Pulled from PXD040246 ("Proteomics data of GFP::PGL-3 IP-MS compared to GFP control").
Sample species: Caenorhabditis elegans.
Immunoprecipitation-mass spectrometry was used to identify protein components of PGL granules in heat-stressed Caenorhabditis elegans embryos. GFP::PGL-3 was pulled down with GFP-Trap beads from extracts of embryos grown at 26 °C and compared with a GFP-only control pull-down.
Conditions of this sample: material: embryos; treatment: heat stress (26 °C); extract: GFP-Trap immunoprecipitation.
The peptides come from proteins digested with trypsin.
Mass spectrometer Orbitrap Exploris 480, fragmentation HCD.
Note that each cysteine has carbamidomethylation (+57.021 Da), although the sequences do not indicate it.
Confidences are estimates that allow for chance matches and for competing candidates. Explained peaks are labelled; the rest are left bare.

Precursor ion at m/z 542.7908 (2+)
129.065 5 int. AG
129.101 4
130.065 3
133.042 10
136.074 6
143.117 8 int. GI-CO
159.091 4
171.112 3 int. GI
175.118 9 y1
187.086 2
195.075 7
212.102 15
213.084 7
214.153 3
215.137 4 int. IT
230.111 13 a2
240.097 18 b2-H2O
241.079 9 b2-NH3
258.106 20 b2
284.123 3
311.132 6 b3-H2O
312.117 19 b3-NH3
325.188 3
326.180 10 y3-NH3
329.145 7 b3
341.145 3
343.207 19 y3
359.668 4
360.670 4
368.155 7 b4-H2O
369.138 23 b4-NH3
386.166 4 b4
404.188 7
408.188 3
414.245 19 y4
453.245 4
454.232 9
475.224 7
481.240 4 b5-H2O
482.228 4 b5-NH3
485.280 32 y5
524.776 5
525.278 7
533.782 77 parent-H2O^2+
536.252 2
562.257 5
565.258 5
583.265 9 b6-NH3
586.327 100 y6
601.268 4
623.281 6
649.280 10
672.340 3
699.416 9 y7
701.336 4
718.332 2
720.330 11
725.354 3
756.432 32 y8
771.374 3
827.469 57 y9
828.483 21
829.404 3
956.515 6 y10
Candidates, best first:
  QEAGITAAPAR	0.99
Modified residues: none; Elemental formula: C45H77N15O16; Error: -0.2 ppm; Backbone bonds with an ion: 9 of 10; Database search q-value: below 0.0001; From protein: AP complex mu/sigma subunit domain-containing protein (aps-3, Q8T874); Location: 150-160; Measured neutral mass: 1083.567 Da